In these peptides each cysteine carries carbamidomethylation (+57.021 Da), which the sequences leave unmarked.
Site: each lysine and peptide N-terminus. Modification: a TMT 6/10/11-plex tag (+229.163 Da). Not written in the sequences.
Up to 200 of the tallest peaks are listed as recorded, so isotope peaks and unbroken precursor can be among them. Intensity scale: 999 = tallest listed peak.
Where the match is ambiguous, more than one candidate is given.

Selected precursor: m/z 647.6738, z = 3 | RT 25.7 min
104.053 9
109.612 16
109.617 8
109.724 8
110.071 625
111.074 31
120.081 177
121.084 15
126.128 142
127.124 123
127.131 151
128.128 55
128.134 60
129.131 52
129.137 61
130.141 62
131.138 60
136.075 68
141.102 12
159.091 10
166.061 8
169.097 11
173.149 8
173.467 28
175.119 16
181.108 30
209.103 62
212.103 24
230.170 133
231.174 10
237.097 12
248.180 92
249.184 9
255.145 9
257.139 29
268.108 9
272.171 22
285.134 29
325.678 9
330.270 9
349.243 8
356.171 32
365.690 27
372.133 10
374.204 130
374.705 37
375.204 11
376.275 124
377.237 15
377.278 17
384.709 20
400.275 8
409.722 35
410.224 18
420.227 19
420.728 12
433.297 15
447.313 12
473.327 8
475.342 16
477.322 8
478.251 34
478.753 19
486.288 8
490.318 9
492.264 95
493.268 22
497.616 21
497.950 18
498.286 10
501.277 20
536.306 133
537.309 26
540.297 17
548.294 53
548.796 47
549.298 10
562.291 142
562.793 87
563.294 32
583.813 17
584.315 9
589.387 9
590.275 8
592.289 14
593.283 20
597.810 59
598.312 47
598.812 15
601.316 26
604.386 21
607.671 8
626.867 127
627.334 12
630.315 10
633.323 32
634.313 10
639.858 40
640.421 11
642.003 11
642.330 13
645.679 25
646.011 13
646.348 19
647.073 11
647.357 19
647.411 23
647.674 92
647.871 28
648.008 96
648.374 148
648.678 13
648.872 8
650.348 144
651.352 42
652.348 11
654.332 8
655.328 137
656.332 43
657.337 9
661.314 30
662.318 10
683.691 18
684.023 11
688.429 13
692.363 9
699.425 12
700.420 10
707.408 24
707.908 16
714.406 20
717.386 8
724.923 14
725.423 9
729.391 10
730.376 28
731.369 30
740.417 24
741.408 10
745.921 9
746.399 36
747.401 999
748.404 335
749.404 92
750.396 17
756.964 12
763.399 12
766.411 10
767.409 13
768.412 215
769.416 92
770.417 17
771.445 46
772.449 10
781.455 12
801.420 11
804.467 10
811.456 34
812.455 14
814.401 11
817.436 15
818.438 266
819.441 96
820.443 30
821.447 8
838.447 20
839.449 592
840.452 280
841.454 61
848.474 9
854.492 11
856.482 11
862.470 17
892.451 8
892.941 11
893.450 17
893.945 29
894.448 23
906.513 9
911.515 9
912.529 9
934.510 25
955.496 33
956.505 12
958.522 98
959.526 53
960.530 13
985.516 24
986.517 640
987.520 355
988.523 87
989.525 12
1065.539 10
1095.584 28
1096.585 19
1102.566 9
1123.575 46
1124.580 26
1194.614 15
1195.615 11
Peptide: FDYLAFHAPNCK
Match probability: 99%
Modifications: only the fixed ones | Formula: C85[13C]8H135N19[15N]2O22S | Calculated monoisotopic mass: 1940.0020 Da | Mass error: -1.3 ppm | Bond coverage: 11 of 11 | Protein match: Hydroxymethylglutaryl-CoA synthase (CTHT_0043740, G0S8X1) | Taxon: Chaetomium thermophilum | Order not fixed by the main ion series: none
Assigned peaks:
| m/z | ion |
|---|---|
| 376.28 | y1+ |
| 536.31 | y2+ |
| 650.35 | y3+ |
| 325.68 | y3++ |
| 747.40 | y4+ |
| 374.20 | y4++ |
| 818.44 | y5+ |
| 409.72 | y5++ |
| 955.50 | y6+ |
| 478.25 | y6++ |
| 1102.57 | y7+ |
| 377.24 | b1+ |
| 492.26 | b2+ |
| 655.33 | b3+ |
| 768.41 | b4+ |
| 839.45 | b5+ |
| 986.52 | b6+ |
| 1123.58 | b7+ |
| 562.29 | b7++ |
| 1194.61 | b8+ |
| 597.81 | b8++ |
| 633.32 | y3-NH3+ |
| 729.39 | y4-H2O+ |
| 730.38 | y4-NH3+ |
| 365.69 | y4-NH3++ |
| 750.40 | b4-H2O+ |
| 349.24 | a1+ |
| 627.33 | a3+ |
| 740.42 | a4+ |
| 811.46 | a5+ |
| 958.52 | a6+ |
| 1095.58 | a7+ |
| 642.00 | precursor-NH3+++ |
| 647.67 | precursor+++ |
| 141.10 | AP-CO internal |
| 169.10 | AP internal |
| 181.11 | HA-CO internal |
| 209.10 | HA internal |
| 212.10 | PN internal |
| 257.14 | FH-CO internal |
| 285.13 | FH internal |
| 356.17 | AFH internal |
| 372.13 | PNC internal |
| 110.07 | Imm-H |
| 120.08 | Imm-F |
| 136.08 | Imm-Y |
| 230.17 | intact tag |
| 126.13 | reporter |
| 127.12 | reporter |
| 127.13 | reporter |
| 128.13 | reporter |
| 128.13 | reporter |
| 129.13 | reporter |
| 129.14 | reporter |
| 130.14 | reporter |
| 131.14 | reporter |
| 111.07 | Imm-H iso1 |
| 121.08 | Imm-F iso1 |
| 231.17 | intact tag iso1 |
| 374.71 | y4++ iso1 |
| 375.20 | y4++ iso2 |
| 377.28 | y1+ iso1 |
| 410.22 | y5++ iso1 |
| 478.75 | y6++ iso1 |
| 493.27 | b2+ iso1 |
| 537.31 | y2+ iso1 |
| 562.79 | b7++ iso1 |
| 563.29 | b7++ iso2 |
| 598.31 | b8++ iso1 |
| 598.81 | b8++ iso2 |
| 648.01 | precursor+++ iso1 |
| 651.35 | y3+ iso1 |
| 656.33 | b3+ iso1 |
| 657.34 | b3+ iso2 |
| 748.40 | y4+ iso1 |
| 749.40 | y4+ iso2 |
| 769.42 | b4+ iso1 |
| 770.42 | b4+ iso2 |
| 812.46 | a5+ iso1 |
| 819.44 | y5+ iso1 |
| 820.44 | y5+ iso2 |
| 821.45 | y5+ iso3 |
| 840.45 | b5+ iso1 |
| 841.45 | b5+ iso2 |
| 956.51 | y6+ iso1 |
| 959.53 | a6+ iso1 |
| 960.53 | a6+ iso2 |
| 987.52 | b6+ iso1 |
| 988.52 | b6+ iso2 |
| 989.53 | b6+ iso3 |
| 1096.59 | a7+ iso1 |
| 1124.58 | b7+ iso1 |
| 1195.62 | b8+ iso1 |

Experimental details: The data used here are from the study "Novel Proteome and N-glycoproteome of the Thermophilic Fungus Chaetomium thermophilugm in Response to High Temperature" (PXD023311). Species of origin: Thermochaetoides thermophila. Proteins were cut into peptides with trypsin. These are HCD spectra acquired on Q Exactive Plus.